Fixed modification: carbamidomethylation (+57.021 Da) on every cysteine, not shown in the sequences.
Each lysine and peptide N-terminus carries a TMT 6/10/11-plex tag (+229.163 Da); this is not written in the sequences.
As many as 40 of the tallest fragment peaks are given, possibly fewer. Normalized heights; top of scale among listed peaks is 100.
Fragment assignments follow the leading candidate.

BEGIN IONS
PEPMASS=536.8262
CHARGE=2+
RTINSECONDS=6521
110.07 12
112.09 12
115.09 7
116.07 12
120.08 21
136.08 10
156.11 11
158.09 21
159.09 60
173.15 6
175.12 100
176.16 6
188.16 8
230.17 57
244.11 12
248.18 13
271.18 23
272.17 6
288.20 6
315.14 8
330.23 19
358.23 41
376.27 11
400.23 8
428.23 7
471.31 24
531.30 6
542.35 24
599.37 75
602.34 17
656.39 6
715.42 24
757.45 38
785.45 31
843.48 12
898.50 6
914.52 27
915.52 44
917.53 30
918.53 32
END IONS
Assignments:
175.12  y1 +R
288.20  y2 +L
531.30  y4 +GW
602.34  y5 +A
715.42  y6 +L
358.23  b1 +Q
471.31  b2 +L
542.35  b3 +A
599.37  b4 +G
785.45  b5 +W
158.09  y1-NH3
271.18  y2-NH3
330.23  a1
757.45  a5
244.11  internal GW
315.14  internal AGW
428.23  internal LAGW
112.09  immonium R-NH3
159.09  immonium W
230.17  tag ion
Candidates: {"QLAGWLR": "almost certain"}
PTMs: only the fixed ones; Explained intensity: 68%; From protein: Family with sequence similarity 98, member C (Fam98c, E9PYD1); Residues: 73-79

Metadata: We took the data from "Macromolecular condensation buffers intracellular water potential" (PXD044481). Sample species: Mus musculus. Sample details: material: primary lung fibroblasts; tmt channels: control, hypoosmotic, hyperosmotic, low temperature, high temperature (duplicates) mixed in one run. Digestion of the proteins employed trypsin. Acquisition details: instrument Q Exactive, fragmentation HCD.